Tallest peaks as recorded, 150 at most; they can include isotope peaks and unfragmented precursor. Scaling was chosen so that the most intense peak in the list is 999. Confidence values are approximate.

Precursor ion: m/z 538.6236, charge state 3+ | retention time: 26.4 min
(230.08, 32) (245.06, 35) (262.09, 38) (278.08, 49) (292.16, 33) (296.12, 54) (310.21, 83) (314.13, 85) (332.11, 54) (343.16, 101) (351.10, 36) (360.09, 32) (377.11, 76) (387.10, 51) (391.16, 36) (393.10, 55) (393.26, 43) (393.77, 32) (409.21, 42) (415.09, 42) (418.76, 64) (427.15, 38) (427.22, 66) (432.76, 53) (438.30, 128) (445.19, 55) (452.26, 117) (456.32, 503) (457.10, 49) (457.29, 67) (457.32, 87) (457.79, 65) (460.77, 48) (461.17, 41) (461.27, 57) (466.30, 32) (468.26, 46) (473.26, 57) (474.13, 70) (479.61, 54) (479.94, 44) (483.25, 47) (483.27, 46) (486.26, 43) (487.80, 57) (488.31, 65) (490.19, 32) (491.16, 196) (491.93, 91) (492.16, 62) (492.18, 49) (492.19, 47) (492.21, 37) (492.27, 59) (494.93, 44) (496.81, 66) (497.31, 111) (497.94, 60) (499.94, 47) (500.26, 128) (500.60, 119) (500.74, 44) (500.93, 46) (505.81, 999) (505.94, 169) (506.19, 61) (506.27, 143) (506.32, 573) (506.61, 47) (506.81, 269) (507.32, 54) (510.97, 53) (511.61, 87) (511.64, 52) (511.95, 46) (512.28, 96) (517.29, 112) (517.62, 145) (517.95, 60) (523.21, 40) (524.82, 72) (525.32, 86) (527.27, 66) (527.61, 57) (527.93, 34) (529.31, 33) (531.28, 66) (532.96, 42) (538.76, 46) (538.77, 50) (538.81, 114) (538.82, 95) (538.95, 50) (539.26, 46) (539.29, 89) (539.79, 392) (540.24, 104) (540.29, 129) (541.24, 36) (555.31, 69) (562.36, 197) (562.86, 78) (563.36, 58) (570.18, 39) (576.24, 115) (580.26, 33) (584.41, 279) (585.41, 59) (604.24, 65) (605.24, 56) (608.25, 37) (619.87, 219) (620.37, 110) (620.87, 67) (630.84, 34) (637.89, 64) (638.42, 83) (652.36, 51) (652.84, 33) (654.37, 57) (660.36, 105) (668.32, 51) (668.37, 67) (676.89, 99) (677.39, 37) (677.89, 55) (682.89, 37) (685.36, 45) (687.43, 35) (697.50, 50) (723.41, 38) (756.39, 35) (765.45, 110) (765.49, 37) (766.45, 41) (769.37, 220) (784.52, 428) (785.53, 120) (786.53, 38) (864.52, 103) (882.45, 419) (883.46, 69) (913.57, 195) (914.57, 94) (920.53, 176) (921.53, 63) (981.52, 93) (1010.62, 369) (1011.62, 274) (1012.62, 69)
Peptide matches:
#1 NM[Oxidation]NDLPESIKPIVK: 0.70
#2 NM[Oxidation]NDLPESLKPIVK: 0.25
Mass alone cannot separate the I and L versions.
Peak labels, assuming the first: b2-NH3 245.06 | internal PES-H2O 296.12 | internal PIV 310.21 | internal PES 314.13 | internal NDL 343.16 | internal M[Oxidation]ND 377.11 | b4-CH4SO 427.15 | internal LPES 427.22 | y4-H2O 438.30 | y4 456.32 | y8++ 457.29 | y4 M+1 457.32 | y8++ M+1 457.79 | b4-NH3 474.13 | internal M[Oxidation]NDL 490.19 | b4 491.16 | b4 M+1 492.16 | y9-H2O++ 496.81 | y9-NH3++ 497.31 | y9++ 505.81 | prec-CH4SO+++ 517.29 | prec-CH4SO+++ M+1 517.62 | prec-CH4SO+++ M+2 517.95 | b5-CH4SO 540.24 | b5-CH4SO M+1 541.24 | internal PESIK 555.31 | y10++ 562.36 | y10++ M+1 562.86 | y10++ M+2 563.36 | a5 576.24 | y5 584.41 | y5 M+1 585.41 | b5 604.24 | y11++ 619.87 | y11++ M+1 620.37 | y11++ M+2 620.87 | internal PESIKP 652.36 | y12-NH3++ 668.37 | y12++ 676.89 | y12++ M+1 677.39 | y12++ M+2 677.89 | y6 697.50 | y7 784.52 | y7 M+1 785.53 | y7 M+2 786.53 | y8 913.57 | y8 M+1 914.57 | y9 1010.62 | y9 M+1 1011.62 | y9 M+2 1012.62

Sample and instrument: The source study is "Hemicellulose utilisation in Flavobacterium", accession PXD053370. The sample was sourced from Flavobacterium sp. F52. enzyme=trypsin. Acquired on Orbitrap Fusion.